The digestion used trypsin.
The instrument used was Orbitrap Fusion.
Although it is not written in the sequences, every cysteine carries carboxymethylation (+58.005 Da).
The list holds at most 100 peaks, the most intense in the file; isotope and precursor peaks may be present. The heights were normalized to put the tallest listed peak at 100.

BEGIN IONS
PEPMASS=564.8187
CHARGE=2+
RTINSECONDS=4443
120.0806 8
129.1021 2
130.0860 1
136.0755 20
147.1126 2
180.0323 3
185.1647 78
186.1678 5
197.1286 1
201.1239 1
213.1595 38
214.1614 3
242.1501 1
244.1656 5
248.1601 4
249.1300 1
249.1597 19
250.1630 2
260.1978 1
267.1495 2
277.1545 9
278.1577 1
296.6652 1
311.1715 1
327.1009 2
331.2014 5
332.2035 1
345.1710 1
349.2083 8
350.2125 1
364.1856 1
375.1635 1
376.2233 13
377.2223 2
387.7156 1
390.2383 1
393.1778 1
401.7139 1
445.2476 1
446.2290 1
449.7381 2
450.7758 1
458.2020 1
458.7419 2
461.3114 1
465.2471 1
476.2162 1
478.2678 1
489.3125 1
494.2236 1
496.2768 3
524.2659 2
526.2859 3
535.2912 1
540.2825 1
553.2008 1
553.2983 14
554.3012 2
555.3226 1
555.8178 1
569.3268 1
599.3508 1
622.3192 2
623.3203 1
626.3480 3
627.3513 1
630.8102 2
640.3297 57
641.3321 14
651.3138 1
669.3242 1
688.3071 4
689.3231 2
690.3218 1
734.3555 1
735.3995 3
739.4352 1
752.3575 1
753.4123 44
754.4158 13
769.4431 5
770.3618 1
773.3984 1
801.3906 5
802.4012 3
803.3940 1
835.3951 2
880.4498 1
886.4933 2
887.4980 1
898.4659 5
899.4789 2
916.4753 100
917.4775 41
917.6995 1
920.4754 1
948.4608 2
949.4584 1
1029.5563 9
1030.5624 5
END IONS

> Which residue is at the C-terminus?
K (lysine).

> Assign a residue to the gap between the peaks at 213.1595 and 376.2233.
With a residue mass of 163.0633, tyrosine (Y) matches the gap of 163.0638.

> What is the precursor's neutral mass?
Subtract 1.00728 from the m/z and multiply the result by 2: 1127.623 Da.

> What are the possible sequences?
VLYLSGFTTK
Match probability: 0.99

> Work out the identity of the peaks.
* 120.0806 = immonium F
* 129.1021 = y(1)-H2O
* 130.0860 = y(1)-NH3
* 136.0755 = immonium Y
* 147.1126 = y(1)
* 185.1647 = a(2)
* 186.1678 = a(2) 13C
* 201.1239 = int LS
* 213.1595 = b(2)
* 214.1614 = b(2) 13C
* 248.1601 = y(2)
* 277.1545 = y(5)^2
* 331.2014 = y(3)-H2O
* 332.2035 = y(3)-H2O 13C
* 349.2083 = y(3)
* 350.2125 = y(3) 13C
* 364.1856 = int YLS
* 376.2233 = b(3)
* 390.2383 = int LYL
* 393.1778 = int SGFT
* 449.7381 = y(8)-H2O^2
* 458.7419 = y(8)^2
* 478.2678 = y(4)-H2O
* 496.2768 = y(4)
* 535.2912 = y(5)-H2O
* 553.2983 = y(5)
* 554.3012 = y(5) 13C
* 622.3192 = y(6)-H2O
* 623.3203 = y(6)-H2O 13C
* 640.3297 = y(6)
* 641.3321 = y(6) 13C
* 735.3995 = y(7)-H2O
* 753.4123 = y(7)
* 754.4158 = y(7) 13C
* 898.4659 = y(8)-H2O
* 916.4753 = y(8)
* 917.4775 = y(8) 13C
* 1029.5563 = y(9)
* 1030.5624 = y(9) 13C

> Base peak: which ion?
At m/z 916.4753 the ion is y(8), which denotes the last 8 residues (YLSGFTTK), charge 1+.